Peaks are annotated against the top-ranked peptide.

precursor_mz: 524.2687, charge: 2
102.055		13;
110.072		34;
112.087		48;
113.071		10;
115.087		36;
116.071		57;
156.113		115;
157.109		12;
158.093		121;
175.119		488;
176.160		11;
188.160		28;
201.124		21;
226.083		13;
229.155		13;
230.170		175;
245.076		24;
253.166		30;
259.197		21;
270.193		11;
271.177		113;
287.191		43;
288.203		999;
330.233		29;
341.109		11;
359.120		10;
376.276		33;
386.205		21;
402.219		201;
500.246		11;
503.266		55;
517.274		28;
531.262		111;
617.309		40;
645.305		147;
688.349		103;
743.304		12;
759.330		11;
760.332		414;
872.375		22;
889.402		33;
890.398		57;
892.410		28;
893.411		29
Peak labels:
- 175.119: y1 +R
- 288.203: y2 +I
- 517.274: y4 +ND
- 287.191: b1 +(+229.16)-G
- 402.219: b2 +D
- 531.262: b3 +E
- 645.305: b4 +N
- 760.332: b5 +D
- 157.109: y1-18
- 158.093: y1-17
- 270.193: y2-18
- 271.177: y2-17
- 386.205: y3-17
- 500.246: y4-17
- 743.304: b5-17
- 259.197: a1
- 503.266: a3
- 617.309: a4
- 245.076: internal DE
- 341.109: internal DEN-18
- 359.120: internal DEN
- 102.055: immonium E
- 112.087: immonium R-17
- 230.170: whole tag
Peptide call: (+229.16)-GDENDIR
Match confidence: firm
Competing matches: none
Formula: C39[13C]4H71N12[15N]O17 | Monoisotopic mass: 1046.5195 Da | Cleavages seen: 6 of 6 | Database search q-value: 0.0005 | Organism: Mus musculus | Order not shown by the fragments: none

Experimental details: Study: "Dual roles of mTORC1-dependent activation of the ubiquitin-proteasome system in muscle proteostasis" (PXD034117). organism=Mus musculus. Conditions of this sample: material: skeletal muscle. Protease used: trypsin. Note that the instrument was Q Exactive HF.